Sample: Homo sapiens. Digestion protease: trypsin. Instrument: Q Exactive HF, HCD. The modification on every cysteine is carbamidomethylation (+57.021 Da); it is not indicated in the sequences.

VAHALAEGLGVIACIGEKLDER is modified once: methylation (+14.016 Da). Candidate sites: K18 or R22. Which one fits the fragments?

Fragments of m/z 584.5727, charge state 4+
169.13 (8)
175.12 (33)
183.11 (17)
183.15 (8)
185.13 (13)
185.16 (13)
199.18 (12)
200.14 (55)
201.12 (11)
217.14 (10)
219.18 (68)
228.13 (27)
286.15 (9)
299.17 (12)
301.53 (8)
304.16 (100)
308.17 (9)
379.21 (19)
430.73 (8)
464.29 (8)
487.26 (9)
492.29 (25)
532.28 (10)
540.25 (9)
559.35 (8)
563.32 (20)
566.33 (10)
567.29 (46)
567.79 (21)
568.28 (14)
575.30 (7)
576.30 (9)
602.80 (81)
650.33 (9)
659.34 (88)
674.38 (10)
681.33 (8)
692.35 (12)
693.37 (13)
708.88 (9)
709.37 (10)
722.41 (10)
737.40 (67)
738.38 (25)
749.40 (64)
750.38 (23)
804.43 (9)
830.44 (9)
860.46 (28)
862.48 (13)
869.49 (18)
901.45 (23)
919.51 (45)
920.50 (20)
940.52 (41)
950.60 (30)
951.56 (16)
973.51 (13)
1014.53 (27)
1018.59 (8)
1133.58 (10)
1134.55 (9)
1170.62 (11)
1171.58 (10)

The peptide is VAHALAEGLGVIACIGEK[+14.0157]LDER; the site is K18. Compatible with y1 at 175.12, y2 at 304.16 and y4 at 532.28: K18. Not compatible: R22.

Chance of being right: 85%
Peaks accounted for: 175.12 y1, 185.13 AL internal, 228.13 GLG internal, 286.15 y2-H2O, 304.16 y2, 308.17 b3, 379.21 b4, 430.73 y7++, 487.26 y8++, 492.29 b5, 532.28 y4, 563.32 b6, 566.33 b12++, 567.29 y9++, 602.80 y10++, 650.33 y11-H2O++, 659.34 y11++, 674.38 y5, 708.88 y12++, 737.40 y13++, 749.40 b8, 860.46 y7, 862.48 b9, 919.51 b10, 973.51 y8, 1014.53 y19++, 1018.59 b11, 1133.58 y9